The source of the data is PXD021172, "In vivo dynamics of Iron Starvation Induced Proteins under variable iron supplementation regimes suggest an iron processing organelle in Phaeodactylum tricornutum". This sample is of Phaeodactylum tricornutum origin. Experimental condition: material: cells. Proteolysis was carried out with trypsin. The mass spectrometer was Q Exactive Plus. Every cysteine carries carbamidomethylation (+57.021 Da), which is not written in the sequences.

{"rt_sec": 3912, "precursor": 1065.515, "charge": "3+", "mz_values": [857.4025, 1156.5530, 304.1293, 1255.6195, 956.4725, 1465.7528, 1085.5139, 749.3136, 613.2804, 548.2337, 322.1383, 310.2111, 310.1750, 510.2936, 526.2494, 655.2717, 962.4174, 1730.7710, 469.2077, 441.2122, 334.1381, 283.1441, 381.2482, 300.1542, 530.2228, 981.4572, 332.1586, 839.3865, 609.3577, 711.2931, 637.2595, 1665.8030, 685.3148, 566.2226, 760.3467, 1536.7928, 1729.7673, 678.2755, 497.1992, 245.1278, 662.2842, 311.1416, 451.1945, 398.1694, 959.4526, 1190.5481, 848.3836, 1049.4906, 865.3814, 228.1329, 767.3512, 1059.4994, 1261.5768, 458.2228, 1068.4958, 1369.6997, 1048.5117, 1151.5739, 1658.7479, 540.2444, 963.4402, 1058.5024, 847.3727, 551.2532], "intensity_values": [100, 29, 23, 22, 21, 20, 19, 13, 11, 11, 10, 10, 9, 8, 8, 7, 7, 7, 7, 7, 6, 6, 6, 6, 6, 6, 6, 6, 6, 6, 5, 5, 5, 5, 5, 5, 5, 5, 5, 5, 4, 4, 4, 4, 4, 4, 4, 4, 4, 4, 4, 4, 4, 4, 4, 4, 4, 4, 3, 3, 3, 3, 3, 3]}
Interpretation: ASYFADINVSGM(ox)KEEAPIVAEVPFSSEYK
ID confidence: high, 99%
Mods: oxidation on M12 | Molecular formula: C144H216N32O48S | Calculated mass: 3193.5165 Da | Bond coverage: 17 of 28 | Protein's organism: Phaeodactylum tricornutum | Neutral mass: 3193.523 Da | Order taken from the database: A1-Y3, I7-V9, G11-E15, P17-I18, S26-E27, Y28-K29
Ion assignments: 228.1329 -> int(IN) | 245.1278 -> int(PF) | 300.1542 -> int(ADI) | 304.1293 -> b3-H2O | 310.1750 -> y2 | 310.2111 -> int(PIV) | 322.1383 -> b3 | 332.1586 -> int(PFS) | 334.1381 -> int(FAD) | 381.2482 -> int(APIV) | 398.1694 -> int(SYF) | 441.2122 -> a4 | 451.1945 -> b4-H2O | 458.2228 -> int(KEEA) | 469.2077 -> b4 | 497.1992 -> int(YFAD) | 510.2936 -> int(PIVAE) | 526.2494 -> y4 | 540.2444 -> b5 | 548.2337 -> int(PFSSE) | 609.3577 -> int(PIVAEV) | 613.2804 -> y5 | 637.2595 -> b6-H2O | 655.2717 -> b6 | 711.2931 -> int(PFSSEY) | 760.3467 -> y6 | 839.3865 -> y7-H2O | 857.4025 -> y7 | 865.3814 -> b16(2+) | 956.4725 -> y8 | 981.4572 -> b9 | 1059.4994 -> precursor-H2O(3+) | 1068.4958 -> b10 | 1085.5139 -> y9 | 1156.5530 -> y10 | 1255.6195 -> y11 | 1465.7528 -> y13 | 1536.7928 -> y14 | 1658.7479 -> b15 | 1729.7673 -> b16 | 1730.7710 -> b16 iso1